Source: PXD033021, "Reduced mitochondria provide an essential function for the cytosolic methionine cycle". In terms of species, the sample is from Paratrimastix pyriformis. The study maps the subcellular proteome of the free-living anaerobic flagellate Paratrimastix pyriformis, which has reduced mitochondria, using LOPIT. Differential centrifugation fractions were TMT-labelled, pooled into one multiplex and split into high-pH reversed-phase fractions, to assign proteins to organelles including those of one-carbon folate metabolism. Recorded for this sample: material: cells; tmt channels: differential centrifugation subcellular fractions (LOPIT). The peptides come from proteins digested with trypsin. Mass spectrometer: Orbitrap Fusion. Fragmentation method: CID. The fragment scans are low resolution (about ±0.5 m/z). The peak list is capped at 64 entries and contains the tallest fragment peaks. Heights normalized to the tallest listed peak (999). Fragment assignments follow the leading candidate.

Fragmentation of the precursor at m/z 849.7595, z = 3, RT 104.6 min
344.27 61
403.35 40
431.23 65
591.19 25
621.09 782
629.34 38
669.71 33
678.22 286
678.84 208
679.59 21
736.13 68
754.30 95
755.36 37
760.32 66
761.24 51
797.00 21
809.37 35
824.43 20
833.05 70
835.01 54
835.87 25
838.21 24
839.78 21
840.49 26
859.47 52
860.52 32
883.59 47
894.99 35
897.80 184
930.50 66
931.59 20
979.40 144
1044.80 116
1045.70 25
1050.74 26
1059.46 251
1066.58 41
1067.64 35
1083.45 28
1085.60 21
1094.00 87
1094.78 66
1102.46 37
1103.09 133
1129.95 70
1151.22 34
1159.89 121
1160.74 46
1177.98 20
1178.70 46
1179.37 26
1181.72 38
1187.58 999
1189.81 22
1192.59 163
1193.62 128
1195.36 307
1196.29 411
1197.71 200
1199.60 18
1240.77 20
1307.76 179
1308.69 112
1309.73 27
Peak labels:
754.30  y6
883.59  y7
1240.77  y8
621.09  y8++
678.22  y9++
809.37  y11++
1102.46  y17++
344.27  b1
431.23  b2
629.34  b4
760.32  b5
859.47  b6
930.50  b7
1192.59  b9
1307.76  b10
833.05  b11++
897.80  b12++
979.40  b13++
1044.80  b14++
403.35  a2
1059.46  b8-H2O or y16++
755.36  y6 isotope
860.52  b6 isotope
931.59  b7 isotope
1193.62  b9 isotope
1308.69  b10 isotope
Rank 1: [+229.1629]-NSPTMVAFDDK[+229.1629]EYMVADR
Reliability: near certain
Monoisotopic mass: 2546.2551 Da
Error: +0.6 ppm
Matched intensity: 47%
Bonds covered: 12 of 17
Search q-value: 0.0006
Protein: Hypoxia up-regulated protein 1 (PAPYR_1674, A0ABQ8UYX5)
Residues: 52-69
Organism: Paratrimastix pyriformis
Neutral mass: 2546.257 Da
Order not fixed by the main ion series: P3-T4, F8-D9, V15-R18